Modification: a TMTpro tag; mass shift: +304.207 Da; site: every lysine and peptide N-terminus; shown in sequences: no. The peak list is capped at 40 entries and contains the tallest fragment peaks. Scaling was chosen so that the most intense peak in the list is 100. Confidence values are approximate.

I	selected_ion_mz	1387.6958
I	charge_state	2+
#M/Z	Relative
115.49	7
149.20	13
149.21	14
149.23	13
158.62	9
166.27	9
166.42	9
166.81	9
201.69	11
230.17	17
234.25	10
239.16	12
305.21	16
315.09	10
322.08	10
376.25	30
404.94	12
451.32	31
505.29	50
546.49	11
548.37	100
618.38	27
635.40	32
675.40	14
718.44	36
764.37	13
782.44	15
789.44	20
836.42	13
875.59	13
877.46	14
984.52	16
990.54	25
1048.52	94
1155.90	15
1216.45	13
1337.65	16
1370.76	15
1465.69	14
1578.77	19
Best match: AELGNSGDW(ox)SQIADEVM(ox)SPK
Estimated probability: 0.70
Alternatives: anything else (0.30)
Ions assigned: 305.21 -> whole tag, 376.25 -> b1, 451.32 -> y1, 505.29 -> b2, 548.37 -> y2, 618.38 -> b3, 635.40 -> y3, 675.40 -> b4, 718.44 -> y4-64, 782.44 -> y4, 789.44 -> b5, 1048.52 -> b8, 1465.69 -> b11, 1578.77 -> b12

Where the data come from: Sampled organism(s): Mus musculus. Sample details: strain: C57BL/6J; genotype: wild type; mixed in run: ages 6, 15, 24 and 30 months. The digest was prepared with trypsin. Spectra were acquired on Orbitrap Fusion Lumos.